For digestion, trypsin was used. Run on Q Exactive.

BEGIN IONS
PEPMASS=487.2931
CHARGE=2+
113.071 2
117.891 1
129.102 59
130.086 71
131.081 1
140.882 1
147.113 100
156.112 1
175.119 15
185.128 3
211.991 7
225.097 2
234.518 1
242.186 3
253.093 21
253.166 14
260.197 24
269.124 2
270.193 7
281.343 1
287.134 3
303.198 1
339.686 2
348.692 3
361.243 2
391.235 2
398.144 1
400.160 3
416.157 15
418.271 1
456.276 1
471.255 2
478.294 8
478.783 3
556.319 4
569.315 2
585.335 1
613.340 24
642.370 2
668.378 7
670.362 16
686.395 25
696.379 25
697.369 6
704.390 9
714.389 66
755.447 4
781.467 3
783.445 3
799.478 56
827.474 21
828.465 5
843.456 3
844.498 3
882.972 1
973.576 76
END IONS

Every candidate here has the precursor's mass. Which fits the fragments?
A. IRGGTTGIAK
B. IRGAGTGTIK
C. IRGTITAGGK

Best fit: B
b and y ion matches: 4 for A, 10 for B and 4 for C.

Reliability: 99%
Fragment assignments: y_1-H2O at 129.10, y_1-NH3 at 130.09, y_1 at 147.11, y_2-H2O at 242.19, b_2-NH3 at 253.17, y_2 at 260.20, b_2 at 270.19, int GAGT at 287.13, b_8-H2O²⁺ at 348.69, y_3 at 361.24, y_4 at 418.27, prec-H2O²⁺ at 478.29, prec-NH3²⁺ at 478.78, b_6 at 556.32, b_7 at 613.34, a_8 at 686.40, b_8-H2O at 696.38, b_8-NH3 at 697.37, y_8 at 704.39, b_8 at 714.39, a_9 at 799.48, b_9 at 827.47, y_9-NH3 at 843.46, prec at 973.58